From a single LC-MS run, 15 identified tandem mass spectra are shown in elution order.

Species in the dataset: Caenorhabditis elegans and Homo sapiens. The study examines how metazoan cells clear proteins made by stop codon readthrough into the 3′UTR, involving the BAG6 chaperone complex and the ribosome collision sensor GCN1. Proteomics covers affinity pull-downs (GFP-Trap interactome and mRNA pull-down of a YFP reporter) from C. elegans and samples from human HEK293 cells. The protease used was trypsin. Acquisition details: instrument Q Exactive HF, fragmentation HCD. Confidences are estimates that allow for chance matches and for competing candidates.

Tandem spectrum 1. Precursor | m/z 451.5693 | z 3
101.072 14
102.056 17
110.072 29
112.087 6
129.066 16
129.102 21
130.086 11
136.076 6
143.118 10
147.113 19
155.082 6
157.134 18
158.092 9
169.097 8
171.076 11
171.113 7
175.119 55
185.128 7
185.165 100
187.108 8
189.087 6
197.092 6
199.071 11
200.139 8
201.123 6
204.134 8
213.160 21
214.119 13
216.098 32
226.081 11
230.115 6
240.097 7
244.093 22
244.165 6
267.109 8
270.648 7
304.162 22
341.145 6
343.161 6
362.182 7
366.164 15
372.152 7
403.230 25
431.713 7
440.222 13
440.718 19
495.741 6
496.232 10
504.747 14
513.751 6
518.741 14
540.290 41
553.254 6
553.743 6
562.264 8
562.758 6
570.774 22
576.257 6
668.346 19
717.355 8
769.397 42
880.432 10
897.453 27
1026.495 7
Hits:
  IVNEQTQHVER (confidence 99%)
Formula: C56H93N19O20 | Matched intensity: 67% | Bonds covered: 9 of 10 | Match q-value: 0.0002
Fragment ions: {"175.119": "y_1", "304.162": "y_2", "403.230": "y_3", "540.290": "y_4", "270.648": "y_4²⁺", "668.346": "y_5", "769.397": "y_6", "897.453": "y_7", "1026.495": "y_8", "513.751": "y_8²⁺", "570.774": "y_9²⁺", "213.160": "b_2", "158.092": "y_1-NH3", "880.432": "y_7-NH3", "440.222": "y_7-H2O²⁺", "440.718": "y_7-NH3²⁺", "504.747": "y_8-H2O²⁺", "562.264": "y_9-NH3²⁺", "185.165": "a_2", "214.119": "internal VN", "216.098": "internal NE-CO", "226.081": "internal NE-H2O", "230.115": "internal QT", "244.093": "internal NE", "343.161": "internal VNE", "372.152": "internal NEQ", "101.072": "imm Q", "102.056": "imm E", "110.072": "imm H", "112.087": "imm R-NH3"}

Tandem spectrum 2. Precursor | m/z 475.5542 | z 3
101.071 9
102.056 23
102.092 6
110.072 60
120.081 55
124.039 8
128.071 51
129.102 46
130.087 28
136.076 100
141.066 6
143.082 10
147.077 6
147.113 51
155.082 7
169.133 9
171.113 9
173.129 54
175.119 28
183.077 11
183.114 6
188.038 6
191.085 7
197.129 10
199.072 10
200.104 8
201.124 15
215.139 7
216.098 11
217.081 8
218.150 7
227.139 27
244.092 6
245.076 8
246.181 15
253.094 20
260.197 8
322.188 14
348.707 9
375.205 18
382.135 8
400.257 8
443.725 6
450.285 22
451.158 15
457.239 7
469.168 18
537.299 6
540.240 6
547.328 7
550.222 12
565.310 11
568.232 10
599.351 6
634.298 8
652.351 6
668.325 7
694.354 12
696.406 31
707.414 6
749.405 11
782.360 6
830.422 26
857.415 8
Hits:
  HDESVYEDFRK (confidence 99%)
Formula: C62H89N17O22 | Matched intensity: 50% | Bonds covered: 8 of 10 | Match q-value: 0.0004
Fragment ions: {"147.113": "y_1", "450.285": "y_3", "565.310": "y_4", "694.354": "y_5", "857.415": "y_6", "253.094": "b_2", "382.135": "b_3", "469.168": "b_4", "568.232": "b_5", "129.102": "y_1-H2O", "130.087": "y_1-NH3", "451.158": "b_4-H2O", "550.222": "b_5-H2O", "540.240": "a_5", "199.072": "internal ES-H2O", "217.081": "internal ES", "245.076": "internal DE", "102.056": "imm E", "110.072": "imm H", "120.081": "imm F", "136.076": "imm Y"}

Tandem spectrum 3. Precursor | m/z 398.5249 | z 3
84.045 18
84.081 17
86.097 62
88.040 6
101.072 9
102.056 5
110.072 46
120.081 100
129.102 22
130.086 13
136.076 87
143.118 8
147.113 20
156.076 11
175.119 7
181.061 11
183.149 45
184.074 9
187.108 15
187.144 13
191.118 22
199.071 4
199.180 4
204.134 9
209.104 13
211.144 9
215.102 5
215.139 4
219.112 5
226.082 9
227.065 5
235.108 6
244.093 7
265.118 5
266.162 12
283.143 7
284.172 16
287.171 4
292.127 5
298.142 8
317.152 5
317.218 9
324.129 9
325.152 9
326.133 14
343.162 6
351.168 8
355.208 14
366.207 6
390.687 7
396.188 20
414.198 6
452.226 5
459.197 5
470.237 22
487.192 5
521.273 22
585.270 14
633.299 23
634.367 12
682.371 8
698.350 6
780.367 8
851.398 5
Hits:
  QDVAFYDAHK (confidence 99%)
Formula: C54H76N14O17 | Matched intensity: 65% | Bonds covered: 8 of 9 | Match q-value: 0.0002
Fragment ions: {"147.113": "y_1", "284.172": "y_2", "355.208": "y_3", "470.237": "y_4", "633.299": "y_5", "317.152": "y_5²⁺", "780.367": "y_6", "390.687": "y_6²⁺", "851.398": "y_7", "244.093": "b_2", "343.162": "b_3", "414.198": "b_4", "129.102": "y_1-H2O", "130.086": "y_1-NH3", "266.162": "y_2-H2O", "452.226": "y_4-H2O", "226.082": "b_2-H2O", "227.065": "b_2-NH3", "325.152": "b_3-H2O", "326.133": "b_3-NH3", "396.188": "b_4-H2O", "101.072": "a_1", "187.108": "internal DV-CO", "191.118": "internal AF-CO", "209.104": "internal AH", "215.102": "internal DV", "219.112": "internal AF", "324.129": "internal DAH", "487.192": "internal YDAH", "84.045": "imm Q-NH3", "84.081": "imm K-NH3", "88.040": "imm D", "110.072": "imm H", "120.081": "imm F", "136.076": "imm Y"}

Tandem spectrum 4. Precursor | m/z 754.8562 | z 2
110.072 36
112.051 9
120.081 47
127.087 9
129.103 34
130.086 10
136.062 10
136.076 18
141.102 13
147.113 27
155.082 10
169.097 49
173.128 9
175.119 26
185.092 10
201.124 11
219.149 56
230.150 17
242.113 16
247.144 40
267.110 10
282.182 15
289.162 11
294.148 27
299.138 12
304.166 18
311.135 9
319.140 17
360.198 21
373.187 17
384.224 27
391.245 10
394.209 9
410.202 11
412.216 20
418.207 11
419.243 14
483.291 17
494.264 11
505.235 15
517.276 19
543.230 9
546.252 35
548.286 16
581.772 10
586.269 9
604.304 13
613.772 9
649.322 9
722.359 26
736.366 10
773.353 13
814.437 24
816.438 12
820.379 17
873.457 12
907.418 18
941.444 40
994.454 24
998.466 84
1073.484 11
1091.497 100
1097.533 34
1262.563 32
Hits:
  VFGNPSSSEVSENR (confidence 99%)
Formula: C62H97N19O25 | Matched intensity: 37% | Bonds covered: 11 of 13 | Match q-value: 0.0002
Fragment ions: {"175.119": "y_1", "289.162": "y_2", "505.235": "y_4", "604.304": "y_5", "820.379": "y_7", "907.418": "y_8", "994.454": "y_9", "546.252": "y_10²⁺", "1262.563": "y_12", "247.144": "b_2", "304.166": "b_3", "418.207": "b_4", "1091.497": "b_11", "1073.484": "b_11-H2O", "219.149": "a_2", "299.138": "internal NPS", "319.140": "internal FGN", "120.081": "imm F"}

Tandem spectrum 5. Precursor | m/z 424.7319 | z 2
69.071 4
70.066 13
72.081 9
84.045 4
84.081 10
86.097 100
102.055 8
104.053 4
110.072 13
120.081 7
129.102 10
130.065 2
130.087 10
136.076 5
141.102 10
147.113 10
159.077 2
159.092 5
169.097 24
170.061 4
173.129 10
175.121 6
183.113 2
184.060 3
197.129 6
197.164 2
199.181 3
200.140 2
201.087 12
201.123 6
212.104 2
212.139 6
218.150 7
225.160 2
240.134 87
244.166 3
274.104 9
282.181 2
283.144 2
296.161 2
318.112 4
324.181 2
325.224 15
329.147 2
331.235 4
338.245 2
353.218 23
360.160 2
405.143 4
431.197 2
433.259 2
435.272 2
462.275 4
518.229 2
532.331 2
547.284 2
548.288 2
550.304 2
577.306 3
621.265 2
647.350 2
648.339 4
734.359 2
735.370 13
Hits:
  ISADMLAK (confidence 99%)
Formula: C36H65N9O12S | Matched intensity: 42% | Bonds covered: 7 of 7 | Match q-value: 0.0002
Fragment ions: {"147.113": "y_1", "218.150": "y_2", "331.235": "y_3", "462.275": "y_4", "577.306": "y_5", "648.339": "y_6", "735.370": "y_7", "201.123": "b_2", "518.229": "b_5", "129.102": "y_1-H2O", "130.087": "y_1-NH3", "200.140": "y_2-H2O", "183.113": "b_2-H2O", "173.129": "a_2", "244.166": "a_3", "274.104": "internal SAD", "318.112": "internal ADM", "360.160": "internal DML", "405.143": "internal SADM", "431.197": "internal ADML", "84.081": "imm K-NH3", "86.097": "imm L/I", "104.053": "imm M"}

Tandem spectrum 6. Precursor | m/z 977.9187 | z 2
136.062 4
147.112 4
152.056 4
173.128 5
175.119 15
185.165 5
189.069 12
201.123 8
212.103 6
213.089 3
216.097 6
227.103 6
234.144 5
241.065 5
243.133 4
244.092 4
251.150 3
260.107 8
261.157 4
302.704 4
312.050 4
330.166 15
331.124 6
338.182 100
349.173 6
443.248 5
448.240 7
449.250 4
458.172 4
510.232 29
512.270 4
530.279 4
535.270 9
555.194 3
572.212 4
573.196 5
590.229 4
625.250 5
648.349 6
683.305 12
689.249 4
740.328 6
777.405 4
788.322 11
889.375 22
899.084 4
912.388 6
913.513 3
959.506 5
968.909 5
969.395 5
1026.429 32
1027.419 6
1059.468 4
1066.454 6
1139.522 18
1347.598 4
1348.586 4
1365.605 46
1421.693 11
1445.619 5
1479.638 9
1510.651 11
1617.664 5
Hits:
  MGASENPELHTYDGDYR (confidence 99%)
Formula: C82H119N23O31S | Matched intensity: 71% | Bonds covered: 13 of 16 | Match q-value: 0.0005
Fragment ions: {"175.119": "y_1", "338.182": "y_2", "510.232": "y_4", "625.250": "y_5", "788.322": "y_6", "889.375": "y_7", "1026.429": "y_8", "1139.522": "y_9", "1365.605": "y_11", "683.305": "y_11²⁺", "1479.638": "y_12", "740.328": "y_12²⁺", "912.388": "y_16²⁺", "189.069": "b_2", "260.107": "b_3", "590.229": "b_6", "1066.454": "b_10", "1445.619": "b_13", "1617.664": "b_15", "1347.598": "y_11-H2O", "1348.586": "y_11-NH3", "458.172": "b_5-H2O", "572.212": "b_6-H2O", "573.196": "b_6-NH3", "968.909": "prec-H2O²⁺", "969.395": "prec-NH3²⁺", "212.103": "internal NP", "216.097": "internal GAS", "227.103": "internal PE", "243.133": "internal EL", "244.092": "internal EN", "251.150": "internal LH", "331.124": "internal SEN"}

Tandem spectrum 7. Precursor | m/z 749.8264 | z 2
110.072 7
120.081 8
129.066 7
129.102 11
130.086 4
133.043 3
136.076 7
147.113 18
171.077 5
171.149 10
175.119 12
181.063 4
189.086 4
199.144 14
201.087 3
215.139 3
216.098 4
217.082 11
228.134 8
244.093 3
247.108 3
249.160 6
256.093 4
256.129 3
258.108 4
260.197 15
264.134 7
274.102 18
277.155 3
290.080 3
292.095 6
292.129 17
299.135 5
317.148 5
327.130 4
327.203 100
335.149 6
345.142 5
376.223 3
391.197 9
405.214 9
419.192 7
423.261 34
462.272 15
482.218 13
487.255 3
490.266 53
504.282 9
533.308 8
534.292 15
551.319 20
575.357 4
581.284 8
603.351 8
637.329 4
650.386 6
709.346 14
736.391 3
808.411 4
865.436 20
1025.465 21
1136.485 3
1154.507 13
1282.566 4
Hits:
  TDGAEC[Carbamidomethyl]GVQVFC[Carbamidomethyl]R (confidence 99%)
Formula: C60H95N19O22S2 | Matched intensity: 42% | Bonds covered: 11 of 12 | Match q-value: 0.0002
Fragment ions: {"175.119": "y_1", "335.149": "y_2", "482.218": "y_3", "581.284": "y_4", "709.346": "y_5", "808.411": "y_6", "865.436": "y_7", "1025.465": "y_8", "1154.507": "y_9", "1282.566": "y_11", "217.082": "b_2", "274.102": "b_3", "345.142": "b_4", "256.093": "b_3-H2O", "327.130": "b_4-H2O", "189.086": "a_2", "244.093": "internal DGA", "258.108": "internal GAE", "327.203": "internal VQV", "120.081": "imm F", "133.043": "imm C(cam)"}

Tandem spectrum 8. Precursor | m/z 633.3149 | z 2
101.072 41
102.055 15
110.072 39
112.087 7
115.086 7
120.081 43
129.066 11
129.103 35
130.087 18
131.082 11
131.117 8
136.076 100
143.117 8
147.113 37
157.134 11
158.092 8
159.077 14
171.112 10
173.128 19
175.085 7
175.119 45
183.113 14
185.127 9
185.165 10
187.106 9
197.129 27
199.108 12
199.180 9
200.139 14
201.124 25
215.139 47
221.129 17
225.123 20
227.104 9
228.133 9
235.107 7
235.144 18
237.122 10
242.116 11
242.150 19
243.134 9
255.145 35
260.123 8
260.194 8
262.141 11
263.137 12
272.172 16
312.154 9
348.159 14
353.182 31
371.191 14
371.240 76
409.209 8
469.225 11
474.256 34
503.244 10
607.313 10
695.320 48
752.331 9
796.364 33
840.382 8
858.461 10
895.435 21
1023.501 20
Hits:
  EIQVTPEMYR (confidence 99%)
Formula: C55H88N14O18S | Matched intensity: 39% | Bonds covered: 6 of 9 | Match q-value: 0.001
Fragment ions: {"175.119": "y_1", "469.225": "y_3", "695.320": "y_5", "348.159": "y_5²⁺", "796.364": "y_6", "895.435": "y_7", "1023.501": "y_8", "243.134": "b_2", "371.191": "b_3", "158.092": "y_1-NH3", "503.244": "y_8-H2O²⁺", "225.123": "b_2-H2O", "353.182": "b_3-H2O", "102.055": "a_1", "215.139": "a_2", "101.072": "imm Q", "112.087": "imm R-NH3", "136.076": "imm Y"}

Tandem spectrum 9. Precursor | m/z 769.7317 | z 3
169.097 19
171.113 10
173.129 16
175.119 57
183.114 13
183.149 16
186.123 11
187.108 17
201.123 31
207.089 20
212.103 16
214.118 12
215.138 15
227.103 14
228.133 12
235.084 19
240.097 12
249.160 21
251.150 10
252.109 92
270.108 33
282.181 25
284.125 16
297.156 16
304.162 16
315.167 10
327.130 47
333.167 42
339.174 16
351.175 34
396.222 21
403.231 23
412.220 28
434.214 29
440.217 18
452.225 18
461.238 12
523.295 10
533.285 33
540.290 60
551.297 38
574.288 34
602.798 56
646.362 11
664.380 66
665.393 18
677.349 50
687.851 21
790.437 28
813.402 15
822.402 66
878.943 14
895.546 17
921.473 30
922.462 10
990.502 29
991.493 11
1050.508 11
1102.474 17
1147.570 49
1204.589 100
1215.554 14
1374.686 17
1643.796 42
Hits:
  HNVTVLPGDGIGPEMLHHVER (confidence 99%)
Formula: C100H159N31O30S | Matched intensity: 82% | Bonds covered: 17 of 20 | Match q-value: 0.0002
Fragment ions: {"175.119": "y_1", "304.162": "y_2", "403.231": "y_3", "540.290": "y_4", "677.349": "y_5", "339.174": "y_5²⁺", "790.437": "y_6", "921.473": "y_7", "461.238": "y_7²⁺", "1050.508": "y_8", "1147.570": "y_9", "574.288": "y_9²⁺", "1204.589": "y_10", "602.798": "y_10²⁺", "1374.686": "y_12", "687.851": "y_12²⁺", "1643.796": "y_15", "822.402": "y_15²⁺", "878.943": "y_16²⁺", "252.109": "b_2", "351.175": "b_3", "452.225": "b_4", "551.297": "b_5", "664.380": "b_6", "990.502": "b_10", "813.402": "y_15-H2O²⁺", "235.084": "b_2-NH3", "333.167": "b_3-H2O", "434.214": "b_4-H2O", "533.285": "b_5-H2O", "646.362": "b_6-H2O", "171.113": "internal GI", "173.129": "internal VT-CO", "183.114": "internal VT-H2O", "186.123": "internal NV-CO", "201.123": "internal VT", "214.118": "internal NV", "227.103": "internal PE", "228.133": "internal GIG", "251.150": "internal LH", "270.108": "internal PGD", "284.125": "internal GPE", "297.156": "internal NVT-H2O", "315.167": "internal NVT", "327.130": "internal PGDG", "440.217": "internal PGDGI"}

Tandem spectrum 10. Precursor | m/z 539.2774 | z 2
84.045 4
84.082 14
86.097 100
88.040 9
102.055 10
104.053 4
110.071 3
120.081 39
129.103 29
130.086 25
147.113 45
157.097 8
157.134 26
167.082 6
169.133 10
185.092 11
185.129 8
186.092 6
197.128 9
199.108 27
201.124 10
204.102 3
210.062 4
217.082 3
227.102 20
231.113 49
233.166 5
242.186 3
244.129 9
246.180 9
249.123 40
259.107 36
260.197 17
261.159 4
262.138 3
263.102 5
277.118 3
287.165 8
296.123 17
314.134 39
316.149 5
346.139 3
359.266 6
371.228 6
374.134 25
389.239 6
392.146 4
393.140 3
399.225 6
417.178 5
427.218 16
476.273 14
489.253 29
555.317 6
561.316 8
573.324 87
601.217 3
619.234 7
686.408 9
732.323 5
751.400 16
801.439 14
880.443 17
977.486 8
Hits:
  EFDLPSELK (confidence 99%)
Formula: C49H76N10O17 | Matched intensity: 67% | Bonds covered: 7 of 8 | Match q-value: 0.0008
Fragment ions: {"147.113": "y_1", "260.197": "y_2", "389.239": "y_3", "476.273": "y_4", "573.324": "y_5", "287.165": "y_5²⁺", "686.408": "y_6", "801.439": "y_7", "277.118": "b_2", "392.146": "b_3", "129.103": "y_1-H2O", "130.086": "y_1-NH3", "242.186": "y_2-H2O", "371.228": "y_3-H2O", "555.317": "y_5-H2O", "259.107": "b_2-H2O", "374.134": "b_3-H2O", "102.055": "a_1", "249.123": "a_2", "157.097": "internal PS-CO", "167.082": "internal PS-H2O", "185.092": "internal PS", "217.082": "internal SE", "263.102": "internal FD", "296.123": "internal PSE-H2O", "314.134": "internal PSE", "427.218": "internal LPSE", "84.045": "imm E-H2O", "84.082": "imm K-NH3", "86.097": "imm L/I", "88.040": "imm D", "120.081": "imm F"}

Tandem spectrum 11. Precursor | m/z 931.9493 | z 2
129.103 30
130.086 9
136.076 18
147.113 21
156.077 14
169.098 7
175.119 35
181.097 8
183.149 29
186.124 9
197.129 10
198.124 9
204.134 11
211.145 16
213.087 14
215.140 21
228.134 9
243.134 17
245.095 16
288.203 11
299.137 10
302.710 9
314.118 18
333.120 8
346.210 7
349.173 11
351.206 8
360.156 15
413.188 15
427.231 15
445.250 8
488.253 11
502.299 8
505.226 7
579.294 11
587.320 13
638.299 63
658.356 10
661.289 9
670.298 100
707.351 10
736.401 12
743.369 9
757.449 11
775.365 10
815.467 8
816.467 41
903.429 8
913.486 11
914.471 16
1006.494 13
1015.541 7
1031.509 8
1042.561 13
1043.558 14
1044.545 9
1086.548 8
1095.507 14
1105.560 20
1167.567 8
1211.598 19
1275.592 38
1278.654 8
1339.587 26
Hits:
  ELAPLPM[Oxidation]SDM[Oxidation]TVEELR (confidence 90%)
Formula: C78H131N19O29S2 | Matched intensity: 35% | Bonds covered: 6 of 15 | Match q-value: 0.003
Fragment ions: {"175.119": "y_1", "288.203": "y_2", "1095.507": "y_9", "1339.587": "y_11", "670.298": "y_11²⁺", "775.365": "y_13²⁺", "243.134": "b_2", "1275.592": "y_11-CH4SO", "638.299": "y_11-CH4SO²⁺", "661.289": "y_11-H2O²⁺", "743.369": "y_13-CH4SO²⁺", "215.140": "a_2"}

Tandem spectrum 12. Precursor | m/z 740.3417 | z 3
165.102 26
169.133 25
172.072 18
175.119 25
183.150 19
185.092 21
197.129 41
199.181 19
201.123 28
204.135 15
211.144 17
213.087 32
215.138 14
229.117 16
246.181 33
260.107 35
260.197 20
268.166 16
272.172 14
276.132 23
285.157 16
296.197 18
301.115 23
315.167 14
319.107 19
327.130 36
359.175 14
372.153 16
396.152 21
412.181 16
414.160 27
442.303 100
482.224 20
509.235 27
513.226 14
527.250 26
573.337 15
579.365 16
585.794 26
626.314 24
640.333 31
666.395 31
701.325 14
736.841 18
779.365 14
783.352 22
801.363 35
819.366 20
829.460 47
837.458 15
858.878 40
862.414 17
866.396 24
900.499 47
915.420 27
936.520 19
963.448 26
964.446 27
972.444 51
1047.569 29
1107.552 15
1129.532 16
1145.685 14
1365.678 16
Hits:
  FQNLDEASAEAFDREFSSR (confidence 90%)
Formula: C95H139N27O35 | Matched intensity: 15% | Bonds covered: 7 of 18 | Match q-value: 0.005
Fragment ions: {"175.119": "y_1", "701.325": "y_12²⁺", "736.841": "y_13²⁺", "801.363": "y_14²⁺", "858.878": "y_15²⁺", "915.420": "y_16²⁺", "972.444": "y_17²⁺", "276.132": "b_2"}
Probably mixed in: VPDNSIIIGNM[Oxidation]FAYSHPVVK, 3+, precursor 739.72. Ions: b_2 197.129, y_2 246.181, y_4 442.303, y_5 579.365, b_6 626.314, y_6 666.395, y_7 829.460, y_8 900.499, y_9 1047.569

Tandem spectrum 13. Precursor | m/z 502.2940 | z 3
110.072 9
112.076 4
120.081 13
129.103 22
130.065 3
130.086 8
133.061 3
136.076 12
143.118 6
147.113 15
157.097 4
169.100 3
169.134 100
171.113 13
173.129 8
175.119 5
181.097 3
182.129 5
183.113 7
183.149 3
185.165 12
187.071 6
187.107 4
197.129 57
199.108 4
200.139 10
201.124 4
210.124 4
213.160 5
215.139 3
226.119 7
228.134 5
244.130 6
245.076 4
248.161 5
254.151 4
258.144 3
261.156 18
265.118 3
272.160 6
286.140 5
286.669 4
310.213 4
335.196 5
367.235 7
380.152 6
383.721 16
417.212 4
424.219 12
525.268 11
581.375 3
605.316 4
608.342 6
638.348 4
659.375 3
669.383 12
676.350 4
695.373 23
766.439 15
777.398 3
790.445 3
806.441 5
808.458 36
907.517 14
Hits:
  QVLVGELPPHFLR (confidence 90%)
Formula: C71H113N19O17 | Matched intensity: 17% | Bonds covered: 5 of 12 | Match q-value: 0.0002
Fragment ions: {"175.119": "y_1", "286.669": "y_4²⁺", "669.383": "y_5", "335.196": "y_5²⁺", "766.439": "y_6", "383.721": "y_6²⁺", "228.134": "b_2", "210.124": "b_2-H2O", "608.342": "b_6-H2O", "200.139": "a_2", "110.072": "imm H", "120.081": "imm F"}

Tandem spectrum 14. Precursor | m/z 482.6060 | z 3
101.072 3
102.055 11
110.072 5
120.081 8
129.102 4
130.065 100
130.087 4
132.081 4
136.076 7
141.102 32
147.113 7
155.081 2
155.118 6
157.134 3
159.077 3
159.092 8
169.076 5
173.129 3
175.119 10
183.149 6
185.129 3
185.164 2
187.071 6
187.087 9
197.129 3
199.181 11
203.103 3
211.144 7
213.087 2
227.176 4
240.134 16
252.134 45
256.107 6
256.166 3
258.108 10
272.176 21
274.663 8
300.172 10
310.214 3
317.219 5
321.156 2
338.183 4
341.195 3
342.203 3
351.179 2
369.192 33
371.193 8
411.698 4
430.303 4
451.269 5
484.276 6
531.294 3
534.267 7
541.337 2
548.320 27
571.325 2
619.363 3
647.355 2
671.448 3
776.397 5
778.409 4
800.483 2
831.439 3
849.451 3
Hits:
  LLDAAIATEPLYR (confidence 99%)
Formula: C66H108N16O20 | Matched intensity: 20% | Bonds covered: 9 of 12 | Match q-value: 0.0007
Fragment ions: {"175.119": "y_1", "338.183": "y_2", "451.269": "y_3", "548.320": "y_4", "274.663": "y_4²⁺", "778.409": "y_6", "849.451": "y_7", "227.176": "b_2", "342.203": "b_3", "484.276": "b_5", "321.156": "y_2-NH3", "531.294": "y_4-NH3", "831.439": "y_7-H2O", "199.181": "a_2", "102.055": "imm E", "136.076": "imm Y"}
Probably mixed in: FRETIELQIGLK, 3+, precursor 482.95. Ions: y_1 147.113, y_3 317.219, y_4 430.303, b_4 534.267, b_5 647.355, y_6 671.448, b_6 776.397, y_7 800.483

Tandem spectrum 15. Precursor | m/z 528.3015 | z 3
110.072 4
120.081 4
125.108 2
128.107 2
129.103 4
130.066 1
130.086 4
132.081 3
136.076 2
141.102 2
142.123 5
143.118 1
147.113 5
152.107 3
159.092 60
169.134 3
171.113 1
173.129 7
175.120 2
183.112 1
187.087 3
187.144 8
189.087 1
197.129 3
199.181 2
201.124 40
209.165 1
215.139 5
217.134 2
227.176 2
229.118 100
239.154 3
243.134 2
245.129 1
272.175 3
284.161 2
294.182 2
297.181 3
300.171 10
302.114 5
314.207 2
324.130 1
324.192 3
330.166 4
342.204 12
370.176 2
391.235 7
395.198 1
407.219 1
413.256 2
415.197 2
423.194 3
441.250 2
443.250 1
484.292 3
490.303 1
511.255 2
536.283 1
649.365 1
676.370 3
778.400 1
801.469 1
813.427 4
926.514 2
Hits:
  LTSIELLHGEVPFK (confidence 90%)
Formula: C74H119N17O21 | Matched intensity: 15% | Bonds covered: 8 of 13 | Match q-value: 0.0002
Fragment ions: {"147.113": "y_1", "294.182": "y_2", "391.235": "y_3", "490.303": "y_4", "676.370": "y_6", "813.427": "y_7", "407.219": "y_7²⁺", "926.514": "y_8", "215.139": "b_2", "129.103": "y_1-H2O", "130.086": "y_1-NH3", "197.129": "b_2-H2O", "284.161": "b_3-H2O", "187.144": "a_2", "110.072": "imm H", "120.081": "imm F"}